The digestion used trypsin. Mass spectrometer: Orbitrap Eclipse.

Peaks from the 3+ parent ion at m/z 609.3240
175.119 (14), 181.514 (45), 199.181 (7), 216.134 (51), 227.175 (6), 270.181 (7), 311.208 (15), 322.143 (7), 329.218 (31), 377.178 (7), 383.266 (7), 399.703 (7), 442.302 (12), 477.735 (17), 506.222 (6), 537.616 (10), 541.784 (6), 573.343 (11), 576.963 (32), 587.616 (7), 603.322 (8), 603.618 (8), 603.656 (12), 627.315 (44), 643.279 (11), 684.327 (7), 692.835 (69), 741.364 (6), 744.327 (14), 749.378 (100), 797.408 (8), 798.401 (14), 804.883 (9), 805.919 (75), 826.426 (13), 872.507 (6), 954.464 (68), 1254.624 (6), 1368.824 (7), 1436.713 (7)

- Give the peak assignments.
  175.119 is y1 +R | 377.178 is y3 +SD | 506.222 is y4 +E | 643.279 is y5 +H | 322.143 is y5++ | 744.327 is y6 +T | 954.464 is y8 +PL | 477.735 is y8++ | 541.784 is y9++ +K | 627.315 is y11++ +GN | 692.835 is y12++ +M | 749.378 is y13++ +L | 805.919 is y14++ +I | 537.616 is y14+++ | 216.134 is b2 +SK | 329.218 is b3 +I | 442.302 is b4 +L | 573.343 is b5 +M | 872.507 is b8 +GNK | 826.426 is b15++ | 684.327 is y12-NH3++ | 797.408 is y14-NH3++ | 311.208 is b3-H2O | 603.322 is precursor-H2O+++ | 199.181 is internal IL-CO | 227.175 is internal IL | 603.656 is precursor-H2O+++ isotope

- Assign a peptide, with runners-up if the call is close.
  SKILMGNKPLTHESDR, probability 0.99